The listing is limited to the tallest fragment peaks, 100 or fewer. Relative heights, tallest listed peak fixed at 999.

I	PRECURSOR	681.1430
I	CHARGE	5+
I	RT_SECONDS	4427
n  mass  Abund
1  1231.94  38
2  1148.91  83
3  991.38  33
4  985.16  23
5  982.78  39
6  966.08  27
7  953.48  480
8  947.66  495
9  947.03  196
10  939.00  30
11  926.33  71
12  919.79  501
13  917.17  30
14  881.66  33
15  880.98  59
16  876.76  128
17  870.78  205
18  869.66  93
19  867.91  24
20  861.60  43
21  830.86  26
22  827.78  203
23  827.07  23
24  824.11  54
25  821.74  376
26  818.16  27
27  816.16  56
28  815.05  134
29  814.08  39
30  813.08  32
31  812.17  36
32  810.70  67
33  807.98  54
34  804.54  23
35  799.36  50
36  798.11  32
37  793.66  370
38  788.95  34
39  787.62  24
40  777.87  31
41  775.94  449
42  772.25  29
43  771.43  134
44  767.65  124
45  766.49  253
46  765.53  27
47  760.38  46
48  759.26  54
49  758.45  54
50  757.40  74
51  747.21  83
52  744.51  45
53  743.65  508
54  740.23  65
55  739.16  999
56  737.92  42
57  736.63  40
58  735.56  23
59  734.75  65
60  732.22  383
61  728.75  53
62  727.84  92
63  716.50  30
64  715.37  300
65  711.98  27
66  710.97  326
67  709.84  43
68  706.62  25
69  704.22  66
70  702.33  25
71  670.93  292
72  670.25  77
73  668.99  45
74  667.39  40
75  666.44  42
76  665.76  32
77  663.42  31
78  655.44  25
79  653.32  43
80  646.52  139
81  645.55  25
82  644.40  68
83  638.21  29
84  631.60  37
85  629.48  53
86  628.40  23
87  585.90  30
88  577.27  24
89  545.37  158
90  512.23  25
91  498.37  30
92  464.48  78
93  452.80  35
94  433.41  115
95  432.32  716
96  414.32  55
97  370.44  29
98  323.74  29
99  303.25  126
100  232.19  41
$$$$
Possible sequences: {"KEADRVLDNESYLLNMPHGLPSFETIEAGR": "98%"}
Modified residues: none; Elemental formula: C148H233N41O49S; Mass error: +1.9 ppm; Order not shown by the fragments: K1-Y12, L13-N15, M16-L20, P21-S22, G29-R30
Peak assignments: 232.19 y2+, 303.25 y3+, 414.32 y4-H2O+, 432.32 y4+, 433.41 y4+ 13C, 545.37 y5+, 646.52 y6+, 710.97 b12++, 766.49 b20+++, 815.05 b14-H2O++, 821.74 y15++, 827.78 b22+++, 869.66 y16-H2O++, 876.76 b23+++, 919.79 b24+++, 953.48 b25+++, 1148.91 b20++

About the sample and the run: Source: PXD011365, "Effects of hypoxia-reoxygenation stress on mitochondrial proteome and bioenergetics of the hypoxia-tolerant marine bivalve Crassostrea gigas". The sample was obtained from Magallana gigas. Experimental condition: material: gill mitochondria. Proteins were digested with trypsin. The fragmentation method was CID. MS2 resolution: low (0.5 m/z tolerance).